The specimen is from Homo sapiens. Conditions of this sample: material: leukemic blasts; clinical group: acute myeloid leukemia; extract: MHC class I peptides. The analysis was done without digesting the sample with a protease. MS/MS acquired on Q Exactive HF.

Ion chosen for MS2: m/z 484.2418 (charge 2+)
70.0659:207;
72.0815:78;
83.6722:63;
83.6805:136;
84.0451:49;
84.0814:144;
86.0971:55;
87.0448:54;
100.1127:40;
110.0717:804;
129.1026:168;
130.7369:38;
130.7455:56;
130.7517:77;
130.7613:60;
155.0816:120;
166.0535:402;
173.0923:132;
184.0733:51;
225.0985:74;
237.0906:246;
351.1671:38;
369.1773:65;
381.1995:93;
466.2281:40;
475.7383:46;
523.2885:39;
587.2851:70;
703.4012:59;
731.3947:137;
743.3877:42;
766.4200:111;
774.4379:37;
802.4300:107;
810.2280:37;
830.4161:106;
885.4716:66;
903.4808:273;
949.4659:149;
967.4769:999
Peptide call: HSRPPGVAM(ox) - 99%
Mods: oxidation on M9
Elemental formula: C40H66N14O12S
Precursor mass error: -1.5 ppm
Intensity explained: 69%
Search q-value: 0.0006
Protein: Protein lyl-1 (LYL1, P12980)
Observed mass: 966.469 Da
Interpreted peaks:
immonium P	70.0659
immonium V	72.0815
immonium H	110.0717
internal PG	155.0816
y1	166.0535
y2-CH4SO	173.0923
b2	225.0985
y2	237.0906
b3	381.1995
y6-CH4SO	523.2885
y6	587.2851
a7	703.4012
b7	731.3947
y7	743.3877
y8-CH4SO	766.4200
a8	774.4379
b8	802.4300
y8	830.4161
precursor	967.4769